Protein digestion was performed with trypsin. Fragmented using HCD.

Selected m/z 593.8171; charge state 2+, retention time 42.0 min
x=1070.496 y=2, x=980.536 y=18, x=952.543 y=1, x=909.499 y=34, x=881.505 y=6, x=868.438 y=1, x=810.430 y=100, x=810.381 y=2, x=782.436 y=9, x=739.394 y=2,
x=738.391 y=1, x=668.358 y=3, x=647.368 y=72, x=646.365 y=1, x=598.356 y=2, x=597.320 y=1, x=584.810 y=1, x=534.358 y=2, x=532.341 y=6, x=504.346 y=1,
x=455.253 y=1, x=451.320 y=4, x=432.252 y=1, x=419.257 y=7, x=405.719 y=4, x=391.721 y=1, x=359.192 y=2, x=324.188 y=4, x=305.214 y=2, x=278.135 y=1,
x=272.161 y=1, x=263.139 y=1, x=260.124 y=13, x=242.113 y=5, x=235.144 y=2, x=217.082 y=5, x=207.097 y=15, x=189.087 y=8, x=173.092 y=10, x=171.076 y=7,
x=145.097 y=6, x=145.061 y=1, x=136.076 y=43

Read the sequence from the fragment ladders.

The precursor's neutral mass is 1185.620 Da, given m/z 593.8171 and charge 2+.

We read the b series from the N-terminus, starting from a proton (1.007):
b1 419.257: +418.250 = N with the terminal +304.21
b2 532.341: +113.084 = L/I
b3 647.368: +115.027 = D
b4 810.430: +163.062 = Y
b5 909.499: +99.069 = V
b6 980.536: +71.037 = A
MH+ less water exceeds the last b ion by 188.08, corresponding to tentatively G + M, or S + T, order unknown

Sequence with mass gaps: [TMTpro]-NLDYVA<188.08>. Any L could be I.

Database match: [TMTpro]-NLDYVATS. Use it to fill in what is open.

188.08 Da is TS, whose residues add up to 188.080.
Whole peptide: calculated 1185.620 Da, measured 1185.620.

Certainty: very high, 99%
Identified fragments:
136.08: immonium Y
145.10: internal AT-CO
173.09: internal AT
189.09: y2-H2O
207.10: y2
235.14: internal YV-CO
260.12: y3-H2O
263.14: internal YV
272.16: internal VAT
278.14: y3
305.21: intact tag
359.19: y4-H2O
419.26: b1
504.35: a2
532.34: b2
584.81: p-H2O²⁺
647.37: b3
782.44: a4
810.43: b4
881.51: a5
909.50: b5
952.54: a6
980.54: b6